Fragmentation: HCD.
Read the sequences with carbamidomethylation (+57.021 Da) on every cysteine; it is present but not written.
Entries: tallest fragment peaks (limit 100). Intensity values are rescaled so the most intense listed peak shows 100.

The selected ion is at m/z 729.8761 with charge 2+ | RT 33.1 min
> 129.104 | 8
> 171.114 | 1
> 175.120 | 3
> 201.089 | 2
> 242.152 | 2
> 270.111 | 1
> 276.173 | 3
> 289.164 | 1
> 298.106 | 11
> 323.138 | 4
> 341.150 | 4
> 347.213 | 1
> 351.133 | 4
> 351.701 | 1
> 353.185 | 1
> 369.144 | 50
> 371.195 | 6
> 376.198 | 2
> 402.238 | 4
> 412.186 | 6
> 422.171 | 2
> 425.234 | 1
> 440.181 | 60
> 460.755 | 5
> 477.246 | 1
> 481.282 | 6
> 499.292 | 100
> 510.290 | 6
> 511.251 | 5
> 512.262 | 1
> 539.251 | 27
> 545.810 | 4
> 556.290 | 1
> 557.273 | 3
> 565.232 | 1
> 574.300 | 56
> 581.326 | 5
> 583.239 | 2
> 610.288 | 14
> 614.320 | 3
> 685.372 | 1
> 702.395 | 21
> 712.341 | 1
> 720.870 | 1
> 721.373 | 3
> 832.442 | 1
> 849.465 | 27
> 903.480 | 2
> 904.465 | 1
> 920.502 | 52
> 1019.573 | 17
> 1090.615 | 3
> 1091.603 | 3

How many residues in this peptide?
14 amino acid residues.

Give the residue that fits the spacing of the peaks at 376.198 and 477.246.
Gap: 101.048 | Match: threonine (T) | Residue mass: 101.048

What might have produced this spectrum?
[-17.0265]-QGEAAVAFKPTSNR, probability 99%

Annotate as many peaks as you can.
- int. AV, 171.11
- y1, 175.12
- int. EA, 201.09
- int. AAV, 242.15
- a3, 270.11
- int. FK, 276.17
- y2, 289.16
- b3, 298.11
- a4, 341.15
- int. AFK, 347.21
- b4-H2O, 351.13
- b4, 369.14
- int. EAAV, 371.20
- y3, 376.20
- a5, 412.19
- b5-H2O, 422.17
- y7++, 425.23
- b5, 440.18
- y8++, 460.76
- y4, 477.25
- y9++, 510.29
- b6, 539.25
- y10++, 545.81
- y5-H2O, 556.29
- y5-NH3, 557.27
- y5, 574.30
- y11++, 581.33
- b7, 610.29
- y6-NH3, 685.37
- y6, 702.40
- precursor-H2O++, 720.87
- y7-NH3, 832.44
- y7, 849.47
- y8-NH3, 903.48
- y8, 920.50
- y9, 1019.57
- y10, 1090.62

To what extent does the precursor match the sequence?
The expected m/z is 729.8704, making the error +7.8 ppm.

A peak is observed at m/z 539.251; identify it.
Peak at m/z 539.251, assigned b6: the first 6 residues (QGEAAV), charge 1+.